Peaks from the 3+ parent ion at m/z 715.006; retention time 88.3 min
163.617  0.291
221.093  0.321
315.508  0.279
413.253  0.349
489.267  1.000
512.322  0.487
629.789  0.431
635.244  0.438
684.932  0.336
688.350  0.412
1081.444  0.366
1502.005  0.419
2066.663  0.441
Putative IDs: {"VGQKVPNFEM[Oxidation]ETYDPSTGK": "low"}
Precursor neutral mass: 2141.996 Da
Matched peaks: y5 at 489.267; b4 at 413.253; b5 at 512.322; b11-17^2 at 629.789

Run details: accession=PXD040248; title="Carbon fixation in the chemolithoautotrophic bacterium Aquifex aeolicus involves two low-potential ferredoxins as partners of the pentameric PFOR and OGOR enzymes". The sample material stems from Aquifex aeolicus. Recorded for this sample: strain: VF5; material: cells; medium: SME mineral medium with H2/CO2 and thiosulfate; time: late exponential phase; extract: soluble fraction. Protein cleavage by trypsin. Precursors were fragmented using HCD; instrument: Q Exactive.